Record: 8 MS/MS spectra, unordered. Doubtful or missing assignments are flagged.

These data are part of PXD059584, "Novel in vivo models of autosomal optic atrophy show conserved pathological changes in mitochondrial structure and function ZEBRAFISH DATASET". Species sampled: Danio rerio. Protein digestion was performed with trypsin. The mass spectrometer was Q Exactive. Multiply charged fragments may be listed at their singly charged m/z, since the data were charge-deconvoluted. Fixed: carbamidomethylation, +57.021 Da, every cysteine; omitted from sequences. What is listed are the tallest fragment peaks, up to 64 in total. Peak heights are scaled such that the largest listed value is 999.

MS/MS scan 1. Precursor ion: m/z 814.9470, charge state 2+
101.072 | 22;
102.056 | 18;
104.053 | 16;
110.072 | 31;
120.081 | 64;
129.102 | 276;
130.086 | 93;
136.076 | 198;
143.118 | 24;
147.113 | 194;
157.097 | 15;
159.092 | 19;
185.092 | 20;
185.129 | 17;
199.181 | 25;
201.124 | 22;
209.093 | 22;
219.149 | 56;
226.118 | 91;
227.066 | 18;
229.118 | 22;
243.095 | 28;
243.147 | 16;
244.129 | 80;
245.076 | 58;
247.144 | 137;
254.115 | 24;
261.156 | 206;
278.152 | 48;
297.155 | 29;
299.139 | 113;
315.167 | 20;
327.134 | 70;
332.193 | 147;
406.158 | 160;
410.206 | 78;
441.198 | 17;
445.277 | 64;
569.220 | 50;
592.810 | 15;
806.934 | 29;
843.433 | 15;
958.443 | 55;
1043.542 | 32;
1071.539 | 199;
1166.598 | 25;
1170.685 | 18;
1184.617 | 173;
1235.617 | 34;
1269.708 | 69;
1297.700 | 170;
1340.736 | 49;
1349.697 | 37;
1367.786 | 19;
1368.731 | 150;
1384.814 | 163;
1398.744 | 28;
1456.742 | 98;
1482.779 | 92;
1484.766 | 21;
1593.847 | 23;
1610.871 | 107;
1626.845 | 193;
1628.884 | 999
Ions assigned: y1 +K (147.113); y2 +N (261.156); y3 +A (332.193); y4 +L (445.277); y10 (1170.685); y12 +LT (1384.814); b2 +ED (245.076); b8 (958.443); b9 +L (1071.539); b10 +L (1184.617); b10++ (592.810); b11 +L (1297.700); b12 +A (1368.731); b13 +N (1482.779); y1-H2O (129.102); y1-NH3 (130.086); y2-H2O (243.147); y2-NH3 (244.129); y3-NH3 (315.167); y12-NH3 (1367.786); b2-H2O (227.066); b4-H2O (441.198); b10-H2O (1166.598); a1 (102.056); a9 (1043.542); a11 (1269.708); a12 (1340.736); precursor (1628.884)
Matches:
1) EDLTEVRDLLLANK (prob. 99%)
Error: +0.8 ppm
Explained intensity: 63%
Observed mass: 1627.879 Da

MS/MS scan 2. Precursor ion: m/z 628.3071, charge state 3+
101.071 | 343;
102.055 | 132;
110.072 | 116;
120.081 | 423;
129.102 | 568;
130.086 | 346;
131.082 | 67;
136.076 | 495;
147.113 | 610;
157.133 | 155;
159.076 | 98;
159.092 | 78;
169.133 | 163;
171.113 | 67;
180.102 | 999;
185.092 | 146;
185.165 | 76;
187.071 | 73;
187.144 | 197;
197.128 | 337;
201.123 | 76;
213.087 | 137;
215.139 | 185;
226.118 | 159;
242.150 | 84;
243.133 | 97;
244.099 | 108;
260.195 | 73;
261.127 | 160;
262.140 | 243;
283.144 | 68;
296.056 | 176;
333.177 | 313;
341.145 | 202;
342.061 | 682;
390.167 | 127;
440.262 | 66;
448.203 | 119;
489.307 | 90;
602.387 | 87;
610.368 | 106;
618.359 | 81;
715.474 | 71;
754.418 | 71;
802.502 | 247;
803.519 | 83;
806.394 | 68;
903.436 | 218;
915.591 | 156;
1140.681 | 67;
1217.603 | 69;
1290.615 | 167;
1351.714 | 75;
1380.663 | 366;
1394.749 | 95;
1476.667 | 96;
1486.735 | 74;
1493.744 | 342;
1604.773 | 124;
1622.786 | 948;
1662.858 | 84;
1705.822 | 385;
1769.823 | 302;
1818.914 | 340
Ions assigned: y1 +K (147.113); y2 +D (262.140); y3 +A (333.177); y4 +D (448.203); y10 (1217.603); y11 +Y (1380.663); y12 +I (1493.744); y13 +E (1622.786); y14 +M(+15.99) (1769.823); b2 +LM(+15.99) (261.127); b3 +E (390.167); y1-H2O (129.102); y1-NH3 (130.086); y14-CH4SO (1705.822); b2-CH4SO (197.128); b12-CH4SO (1486.735); imm E (102.055); imm Y (136.076)
Matches:
1) LM(+15.99)EIYERLEELDADK (prob. 50%)
2) LM(+15.99)ELYERLEELDADK (prob. 50%)
Observed mass: 1881.899 Da

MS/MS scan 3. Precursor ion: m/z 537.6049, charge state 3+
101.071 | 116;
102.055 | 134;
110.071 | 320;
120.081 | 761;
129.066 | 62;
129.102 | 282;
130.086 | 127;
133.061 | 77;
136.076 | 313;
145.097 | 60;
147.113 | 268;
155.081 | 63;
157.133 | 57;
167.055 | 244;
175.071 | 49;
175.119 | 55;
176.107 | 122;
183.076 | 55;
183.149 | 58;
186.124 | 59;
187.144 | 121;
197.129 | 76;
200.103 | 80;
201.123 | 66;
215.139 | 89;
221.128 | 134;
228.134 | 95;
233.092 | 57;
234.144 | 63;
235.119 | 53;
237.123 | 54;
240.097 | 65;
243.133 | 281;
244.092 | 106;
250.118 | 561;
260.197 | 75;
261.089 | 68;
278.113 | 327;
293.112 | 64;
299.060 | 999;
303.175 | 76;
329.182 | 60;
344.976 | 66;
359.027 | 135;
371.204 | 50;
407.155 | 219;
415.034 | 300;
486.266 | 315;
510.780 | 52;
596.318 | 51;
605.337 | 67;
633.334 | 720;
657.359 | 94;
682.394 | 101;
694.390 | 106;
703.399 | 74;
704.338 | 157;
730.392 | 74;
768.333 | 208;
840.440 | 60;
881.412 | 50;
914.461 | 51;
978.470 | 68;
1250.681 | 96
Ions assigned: y1 +K (147.113); y2 +S (234.144); y3 +H (371.204); y6 +SM(+15.99)Y (768.333); y7 +L (881.412); y8 +P (978.470); b4 (486.266); b5 +F (633.334); b6 +P (730.392); y1-H2O (129.102); y1-NH3 (130.086); y6-CH4SO (704.338); b2-NH3++ (120.081); a5 (605.337); imm E (102.055); imm H (110.071); imm Y (136.076)
Matches:
1) VRTEFPLSM(+15.99)YHSK (prob. 99%)
Error: +0.4 ppm
Explained intensity: 40%
Observed mass: 1609.793 Da

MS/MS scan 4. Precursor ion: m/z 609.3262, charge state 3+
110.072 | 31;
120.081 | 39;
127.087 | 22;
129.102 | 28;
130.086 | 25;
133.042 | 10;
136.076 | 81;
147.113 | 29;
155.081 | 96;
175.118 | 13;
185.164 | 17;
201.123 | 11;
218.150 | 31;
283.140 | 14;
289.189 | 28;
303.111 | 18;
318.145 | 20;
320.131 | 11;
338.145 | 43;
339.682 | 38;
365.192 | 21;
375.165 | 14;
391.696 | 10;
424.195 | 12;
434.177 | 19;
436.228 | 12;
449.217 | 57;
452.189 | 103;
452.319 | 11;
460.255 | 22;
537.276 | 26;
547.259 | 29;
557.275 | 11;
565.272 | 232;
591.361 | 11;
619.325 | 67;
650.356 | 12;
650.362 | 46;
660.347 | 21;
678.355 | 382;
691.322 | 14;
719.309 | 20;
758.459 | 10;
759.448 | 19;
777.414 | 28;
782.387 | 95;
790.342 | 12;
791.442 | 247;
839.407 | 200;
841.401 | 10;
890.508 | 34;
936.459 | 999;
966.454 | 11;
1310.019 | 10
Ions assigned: y1 +K (147.113); y2 +A (218.150); y3 +A (289.189); y4 +C (449.217); y6 +GL (619.325); y7 +Y (782.387); y7++ (391.696); y8 +G (839.407); y9 +P (936.459); b3 +EAH (338.145); b4 +N (452.189); b5 +I (565.272); b5++ (283.140); b6 +I (678.355); b6++ (339.682); b7 +I (791.442); b8 +V (890.508); y1-H2O (129.102); y1-NH3 (130.086); y2-NH3 (201.123); b3-H2O (320.131); b4-H2O (434.177); b5-H2O (547.259); b6-H2O (660.347); a4 (424.195); a5 (537.276); a6 (650.362); PG-CO internal (127.087); PG internal (155.081); CAA internal (303.111); PGY internal (318.145); HNI internal (365.192); PGYG internal (375.165); AHNI internal (436.228); imm H (110.072); imm C(cam) (133.042); imm Y (136.076)
Matches:
1) EAHNIIIVPGYGLCAAK (prob. 99%)
Error: +0.6 ppm
Explained intensity: 92%
Observed mass: 1824.957 Da

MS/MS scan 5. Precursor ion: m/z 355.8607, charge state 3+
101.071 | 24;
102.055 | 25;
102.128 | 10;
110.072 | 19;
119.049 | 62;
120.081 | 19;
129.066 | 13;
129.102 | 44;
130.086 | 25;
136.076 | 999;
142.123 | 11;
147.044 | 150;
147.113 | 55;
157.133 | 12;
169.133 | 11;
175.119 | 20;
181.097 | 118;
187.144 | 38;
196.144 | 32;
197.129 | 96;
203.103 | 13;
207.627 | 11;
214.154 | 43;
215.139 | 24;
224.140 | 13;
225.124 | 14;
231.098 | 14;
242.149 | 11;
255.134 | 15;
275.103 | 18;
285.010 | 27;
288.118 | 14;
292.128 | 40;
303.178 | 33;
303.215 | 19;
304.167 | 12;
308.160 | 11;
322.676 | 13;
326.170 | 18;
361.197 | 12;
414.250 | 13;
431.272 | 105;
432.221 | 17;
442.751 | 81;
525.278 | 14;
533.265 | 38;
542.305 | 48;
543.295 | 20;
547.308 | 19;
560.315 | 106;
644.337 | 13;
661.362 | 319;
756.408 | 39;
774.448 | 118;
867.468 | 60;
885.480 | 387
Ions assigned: y1 +K (147.113); y2 +R (303.215); y3 +Q (431.272); y4 +E (560.315); y5 +T (661.362); y6 +L (774.448); b2 +YQ (292.128); y1-H2O (129.102); y1-NH3 (130.086); y3-NH3 (414.250); y3-NH3++ (207.627); y4-H2O (542.305); y5-NH3 (644.337); y7-NH3 (885.480); y7-H2O++ (442.751); b2-NH3 (275.103); LT-CO internal (187.144); LT-H2O internal (197.129); TE-CO internal (203.103); QL-CO internal (214.154); LT internal (215.139); TE internal (231.098); QL internal (242.149); imm Q (101.071); imm E (102.055); imm Y (136.076)
Matches:
1) YQLTEQRK (prob. 99%)
Error: -1.1 ppm
Explained intensity: 76%
Observed mass: 1064.560 Da

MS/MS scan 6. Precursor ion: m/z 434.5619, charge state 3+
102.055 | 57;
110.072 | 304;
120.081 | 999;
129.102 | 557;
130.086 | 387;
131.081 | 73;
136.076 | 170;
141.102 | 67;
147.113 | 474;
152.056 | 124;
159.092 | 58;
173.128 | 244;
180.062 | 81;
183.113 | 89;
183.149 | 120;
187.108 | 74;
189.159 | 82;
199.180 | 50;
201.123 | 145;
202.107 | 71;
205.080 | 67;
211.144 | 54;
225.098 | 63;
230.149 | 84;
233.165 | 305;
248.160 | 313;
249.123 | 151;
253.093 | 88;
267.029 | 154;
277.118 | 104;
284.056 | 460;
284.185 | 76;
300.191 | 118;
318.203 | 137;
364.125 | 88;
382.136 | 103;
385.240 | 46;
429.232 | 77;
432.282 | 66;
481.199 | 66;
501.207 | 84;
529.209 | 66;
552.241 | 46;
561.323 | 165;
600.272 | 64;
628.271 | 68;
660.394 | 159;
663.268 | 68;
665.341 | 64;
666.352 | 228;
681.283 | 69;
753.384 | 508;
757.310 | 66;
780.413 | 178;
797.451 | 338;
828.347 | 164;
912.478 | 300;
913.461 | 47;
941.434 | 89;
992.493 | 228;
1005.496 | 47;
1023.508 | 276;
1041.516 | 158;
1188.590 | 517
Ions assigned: y1 +K (147.113); y2 +T (248.160); y4 +AL (432.282); y5 +E (561.323); y6 +V (660.394); y7 +H (797.451); y8 +D (912.478); y9 +E (1041.516); y10 +F (1188.590); b8 (941.434); y1-H2O (129.102); y1-NH3 (130.086); y2-H2O (230.149); y9-H2O (1023.508); a2 (233.165); DH-CO internal (225.098); FE-CO internal (249.123); DH internal (253.093); FE internal (277.118); EDH-H2O internal (364.125); EDH internal (382.136); imm E (102.055); imm H (110.072); imm F (120.081)
Matches:
1) LFEDHVEALTK (prob. 99%)
Error: -1.9 ppm
Explained intensity: 57%
Observed mass: 1300.664 Da

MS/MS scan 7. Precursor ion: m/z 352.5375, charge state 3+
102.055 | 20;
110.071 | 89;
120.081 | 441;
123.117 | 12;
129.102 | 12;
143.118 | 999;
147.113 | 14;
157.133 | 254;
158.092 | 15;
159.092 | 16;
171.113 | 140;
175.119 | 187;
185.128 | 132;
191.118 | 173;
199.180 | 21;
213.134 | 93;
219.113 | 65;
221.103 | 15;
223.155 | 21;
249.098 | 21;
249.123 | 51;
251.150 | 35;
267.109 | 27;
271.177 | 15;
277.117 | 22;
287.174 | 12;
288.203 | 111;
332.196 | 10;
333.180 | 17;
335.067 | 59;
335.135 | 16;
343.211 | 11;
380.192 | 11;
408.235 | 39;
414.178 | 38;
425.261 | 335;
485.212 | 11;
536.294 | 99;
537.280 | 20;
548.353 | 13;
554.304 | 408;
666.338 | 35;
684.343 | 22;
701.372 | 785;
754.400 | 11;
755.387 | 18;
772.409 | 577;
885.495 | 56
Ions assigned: y1 +R (175.119); y2 +L (288.203); y3 +H (425.261); y3++ (213.134); y4 +E (554.304); y5 +F (701.372); y6 +A (772.409); y7 +L (885.495); b2 +GL (171.113); y1-NH3 (158.092); y2-NH3 (271.177); y3-NH3 (408.235); y4-H2O (536.294); y4-NH3 (537.280); y5-NH3 (684.343); y6-H2O (754.400); y6-NH3 (755.387); a2 (143.118); LA-CO internal (157.133); LA internal (185.128); AF-CO internal (191.118); AF internal (219.113); HL-CO internal (223.155); EH-H2O internal (249.098); FE-CO internal (249.123); HL internal (251.150); EH internal (267.109); FE internal (277.117); LAF internal (332.196); EHL internal (380.192); FEH internal (414.178); AFEH internal (485.212); imm E (102.055); imm H (110.071); imm F (120.081)
Matches:
1) GLLAFEHLR (prob. 99%)
Error: -1.6 ppm
Explained intensity: 95%
Observed mass: 1054.591 Da

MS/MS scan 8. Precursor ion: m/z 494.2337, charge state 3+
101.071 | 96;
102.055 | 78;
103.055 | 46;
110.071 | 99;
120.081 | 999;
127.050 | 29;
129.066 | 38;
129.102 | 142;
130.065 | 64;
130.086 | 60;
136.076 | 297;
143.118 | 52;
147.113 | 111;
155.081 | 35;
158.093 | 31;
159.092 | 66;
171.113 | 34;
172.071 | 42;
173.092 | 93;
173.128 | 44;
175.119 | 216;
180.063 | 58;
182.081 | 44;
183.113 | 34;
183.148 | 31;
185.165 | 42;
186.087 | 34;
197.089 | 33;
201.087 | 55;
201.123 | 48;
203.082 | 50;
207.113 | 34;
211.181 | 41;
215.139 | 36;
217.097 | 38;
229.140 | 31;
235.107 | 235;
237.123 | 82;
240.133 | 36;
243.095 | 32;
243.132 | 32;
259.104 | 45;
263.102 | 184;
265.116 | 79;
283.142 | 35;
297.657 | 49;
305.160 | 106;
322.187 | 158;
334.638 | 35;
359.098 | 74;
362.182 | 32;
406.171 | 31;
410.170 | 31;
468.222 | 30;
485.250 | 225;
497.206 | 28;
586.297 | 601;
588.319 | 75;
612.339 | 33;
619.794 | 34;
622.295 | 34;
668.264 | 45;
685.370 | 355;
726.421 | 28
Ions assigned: y1 +R (175.119); y2 +F (322.187); y3 +Y (485.250); y3++ (243.132); y4 +T (586.297); y5 +V (685.370); b2 +FD (263.102); b3 +F (410.170); b4 +S (497.206); b6 +NG (668.264); y1-NH3 (158.093); y2-NH3 (305.160); y3-NH3 (468.222); a2 (235.107); NG internal (172.071); VT-CO internal (173.128); VT-H2O internal (183.113); GQ internal (186.087); VT internal (201.123); TY-CO internal (237.123); SNG internal (259.104); TY internal (265.116); FSNG internal (406.171); imm Q (101.071); imm F (120.081); imm Y (136.076)
Matches:
1) FDFSNGQVTYFR (prob. 99%)
Error: +0.7 ppm
Explained intensity: 68%
Observed mass: 1479.679 Da